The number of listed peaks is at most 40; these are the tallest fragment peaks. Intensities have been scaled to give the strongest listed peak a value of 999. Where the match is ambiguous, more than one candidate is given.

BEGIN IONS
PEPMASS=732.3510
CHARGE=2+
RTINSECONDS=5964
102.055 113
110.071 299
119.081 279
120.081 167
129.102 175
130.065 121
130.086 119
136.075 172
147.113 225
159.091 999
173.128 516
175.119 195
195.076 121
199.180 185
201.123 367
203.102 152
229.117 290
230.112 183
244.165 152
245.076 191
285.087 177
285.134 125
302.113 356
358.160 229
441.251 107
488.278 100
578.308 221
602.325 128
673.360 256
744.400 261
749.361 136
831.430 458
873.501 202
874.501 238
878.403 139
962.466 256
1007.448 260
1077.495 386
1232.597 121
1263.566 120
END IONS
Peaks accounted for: 147.113 y1 +K, 488.278 y4 +NNI, 602.325 y5 +N, 673.360 y6 +A, 744.400 y7 +A, 831.430 y8 +S, 962.466 y9 +M, 1077.495 y10 +N[Deamidated], 1263.566 y11 +W, 201.123 b2 +SL, 129.102 y1-H2O, 130.086 y1-NH3, 173.128 a2, 230.112 internal SAA, 302.113 internal WN[Deamidated], 159.091 imm. W
Leading candidate: SLWN[Deamidated]MSAANNNIK, 0.99
Formula: C62H98N18O21S | Calculated monoisotopic mass: 1462.6875 Da | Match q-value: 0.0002 | From protein: Oligodendrocyte-myelin glycoprotein (Omg, Q63912) | Location: 100-112 | Precursor neutral mass: 1462.687 Da | Order taken from the database: S1-L2, N10-I12

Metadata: The sample under study is from Mus musculus. Sample conditions: genotype: wild type. Digestion enzyme: trypsin. Spectra were recorded on Q Exactive Plus using HCD fragmentation.